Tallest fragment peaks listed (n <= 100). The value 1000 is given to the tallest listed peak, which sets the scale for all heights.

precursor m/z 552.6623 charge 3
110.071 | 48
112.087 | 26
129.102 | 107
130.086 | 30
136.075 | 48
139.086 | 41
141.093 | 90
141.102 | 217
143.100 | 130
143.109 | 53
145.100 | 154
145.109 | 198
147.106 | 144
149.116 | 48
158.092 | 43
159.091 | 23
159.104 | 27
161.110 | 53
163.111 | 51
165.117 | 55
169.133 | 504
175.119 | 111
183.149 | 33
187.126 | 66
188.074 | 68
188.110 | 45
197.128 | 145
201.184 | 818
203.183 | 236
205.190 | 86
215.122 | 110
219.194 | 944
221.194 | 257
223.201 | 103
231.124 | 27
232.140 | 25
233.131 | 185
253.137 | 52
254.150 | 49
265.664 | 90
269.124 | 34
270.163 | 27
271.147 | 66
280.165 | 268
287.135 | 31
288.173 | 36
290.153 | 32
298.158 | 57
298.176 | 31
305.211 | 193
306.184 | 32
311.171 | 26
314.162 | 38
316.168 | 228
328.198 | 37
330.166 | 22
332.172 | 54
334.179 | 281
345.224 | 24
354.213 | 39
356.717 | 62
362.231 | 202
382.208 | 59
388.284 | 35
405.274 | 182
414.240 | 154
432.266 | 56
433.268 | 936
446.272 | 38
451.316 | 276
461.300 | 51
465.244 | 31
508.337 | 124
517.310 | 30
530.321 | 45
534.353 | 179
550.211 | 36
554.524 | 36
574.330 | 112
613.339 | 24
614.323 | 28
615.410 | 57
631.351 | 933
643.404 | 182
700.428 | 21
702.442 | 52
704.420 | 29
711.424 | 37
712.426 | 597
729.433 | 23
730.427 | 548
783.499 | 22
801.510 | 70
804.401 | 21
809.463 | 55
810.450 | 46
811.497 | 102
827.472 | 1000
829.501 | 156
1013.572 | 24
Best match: [+304.2054]-GAPLSVPVGGATLGR
Confidence in the match: 0.99
Elemental formula: C66[13C]7H126N21[15N]O21
Precursor error: -1.3 ppm
Intensity explained: 48%
Bond coverage: 12 of 14
Termini: one end was not made by the enzyme
Order not fixed by the main ion series: S5-V6, P7-V8
Peak assignments: y(1) (175.119) | y(2) (232.140) | y(3) (345.224) | y(4) (446.272) | y(5) (517.310) | y(6) (574.330) | y(7) (631.351) | y(9) (827.472) | y(9)^2 (414.240) | y(11) (1013.572) | b(1) (362.231) | b(2) (433.268) | b(3) (530.321) | b(4) (643.404) | b(6) (829.501) | y(1)-NH3 (158.092) | y(3)-NH3 (328.198) | y(7)-H2O (613.339) | y(7)-NH3 (614.323) | y(9)-H2O (809.463) | y(9)-NH3 (810.450) | b(5)-H2O (712.426) | b(6)-H2O (811.497) | a(2) (405.274) | a(4) (615.410) | a(6) (801.510) | internal VP-CO (169.133) | internal VP (197.128) | internal PVG (254.150) | internal PLS-H2O (280.165) | internal GGAT (287.135) | internal PLS (298.176) | internal PVGG (311.171) | internal PVGGA (382.208) | immonium R-NH3 (112.087) | intact tag (305.211)

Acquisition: The sample originates from Triticum aestivum. Enzyme: trypsin. MS instrument: Q Exactive HF.